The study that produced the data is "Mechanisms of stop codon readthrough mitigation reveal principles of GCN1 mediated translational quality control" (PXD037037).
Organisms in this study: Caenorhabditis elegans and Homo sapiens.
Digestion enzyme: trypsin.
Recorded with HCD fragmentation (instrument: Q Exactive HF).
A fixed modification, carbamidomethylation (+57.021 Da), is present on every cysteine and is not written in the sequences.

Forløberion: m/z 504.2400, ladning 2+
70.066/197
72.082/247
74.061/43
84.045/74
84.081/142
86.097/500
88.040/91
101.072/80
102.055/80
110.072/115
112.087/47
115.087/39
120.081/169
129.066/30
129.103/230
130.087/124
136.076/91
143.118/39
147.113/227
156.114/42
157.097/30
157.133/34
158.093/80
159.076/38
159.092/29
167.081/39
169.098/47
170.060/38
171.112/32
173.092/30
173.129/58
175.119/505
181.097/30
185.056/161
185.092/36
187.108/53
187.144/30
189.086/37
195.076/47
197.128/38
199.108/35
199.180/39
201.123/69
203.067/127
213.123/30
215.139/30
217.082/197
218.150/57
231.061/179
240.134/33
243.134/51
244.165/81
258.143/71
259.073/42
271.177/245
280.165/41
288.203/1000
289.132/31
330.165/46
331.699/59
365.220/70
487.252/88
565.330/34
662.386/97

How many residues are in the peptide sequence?
A total of 9 residues.

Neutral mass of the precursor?
From (m/z − 1.00728) × 2 we get 1006.465 Da.

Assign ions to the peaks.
{"imm(V)": 72.082, "y1-H2O": 129.103, "y1": 147.113, "imm(P)": 70.066, "b2": 231.061, "imm(F)": 120.081, "imm(K-NH3)": 84.081, "a2": 203.067, "y1-NH3": 130.087, "y6": 662.386, "a1": 88.040, "y3": 365.220, "y2-NH3": 201.123, "y6^2+": 331.699, "y2": 218.150, "imm(T)": 74.061, "y5": 565.330}

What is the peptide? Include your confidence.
{"DDDPTVFAK": "high"}

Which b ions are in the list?
b2.

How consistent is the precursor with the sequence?
The expected m/z is 504.2376, making the error +4.7 ppm.